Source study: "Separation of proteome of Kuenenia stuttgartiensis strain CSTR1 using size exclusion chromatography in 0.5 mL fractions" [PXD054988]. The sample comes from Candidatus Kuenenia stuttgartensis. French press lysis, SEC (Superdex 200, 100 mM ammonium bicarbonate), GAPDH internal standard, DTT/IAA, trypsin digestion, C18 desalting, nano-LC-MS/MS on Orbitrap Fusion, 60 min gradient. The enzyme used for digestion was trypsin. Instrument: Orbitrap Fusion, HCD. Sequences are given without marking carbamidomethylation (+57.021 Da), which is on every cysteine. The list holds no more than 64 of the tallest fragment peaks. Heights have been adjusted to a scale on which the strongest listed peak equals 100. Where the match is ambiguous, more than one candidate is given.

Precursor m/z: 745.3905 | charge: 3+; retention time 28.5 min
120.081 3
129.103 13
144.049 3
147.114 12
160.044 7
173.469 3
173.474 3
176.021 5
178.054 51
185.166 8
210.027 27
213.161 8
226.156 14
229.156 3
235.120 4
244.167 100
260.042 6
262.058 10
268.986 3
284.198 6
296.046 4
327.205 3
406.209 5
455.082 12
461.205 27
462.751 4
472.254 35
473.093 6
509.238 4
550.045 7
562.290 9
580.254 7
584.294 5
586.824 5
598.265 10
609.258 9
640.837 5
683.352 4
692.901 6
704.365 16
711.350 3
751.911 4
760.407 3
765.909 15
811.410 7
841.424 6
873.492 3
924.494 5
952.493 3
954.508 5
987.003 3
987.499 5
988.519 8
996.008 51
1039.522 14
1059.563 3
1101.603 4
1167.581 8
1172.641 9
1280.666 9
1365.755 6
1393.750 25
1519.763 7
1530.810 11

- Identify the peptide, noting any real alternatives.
  SRIDPNQLDQLLHPTFDPK
Probability: 99%
Alternative assignments: n/a

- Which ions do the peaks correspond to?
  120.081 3 imm F
129.103 13 y1-H2O
144.049 3 n/a
147.114 12 y1
160.044 7 n/a
173.469 3 n/a
173.474 3 n/a
176.021 5 n/a
178.054 51 n/a
185.166 8 n/a
210.027 27 n/a
213.161 8 n/a
226.156 14 y2-H2O
229.156 3 n/a
235.120 4 int HP
244.167 100 y2
260.042 6 n/a
262.058 10 n/a
268.986 3 n/a
284.198 6 n/a
296.046 4 n/a
327.205 3 n/a
406.209 5 b7 2+
455.082 12 n/a
461.205 27 int PTFD
462.751 4 b8 2+
472.254 35 b4
473.093 6 n/a
509.238 4 n/a
550.045 7 n/a
562.290 9 n/a
580.254 7 n/a
584.294 5 b10 2+
586.824 5 n/a
598.265 10 n/a
609.258 9 n/a
640.837 5 b11 2+
683.352 4 b6
692.901 6 n/a
704.365 16 y6
711.350 3 n/a
751.911 4 n/a
760.407 3 n/a
765.909 15 b13 2+
811.410 7 b7
841.424 6 y7
873.492 3 n/a
924.494 5 b8
952.493 3 n/a
954.508 5 y8
987.003 3 b17-H2O 2+
987.499 5 b17-NH3 2+
988.519 8 n/a
996.008 51 b17 2+
1039.522 14 b9
1059.563 3 n/a
1101.603 4 n/a
1167.581 8 b10
1172.641 9 n/a
1280.666 9 b11
1365.755 6 a12
1393.750 25 b12
1519.763 7 n/a
1530.810 11 b13

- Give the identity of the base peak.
  The m/z 244.167 peak is y2, meaning the last 2 residues (PK), charge 1+.

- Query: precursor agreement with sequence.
  That is an error of +0.2 ppm, since the calculated m/z is 745.3903.

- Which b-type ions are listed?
  b4, b6, b7, b8, b9, b10, b11, b12, b13 and b17.

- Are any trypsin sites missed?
  Yes, 1: after R2.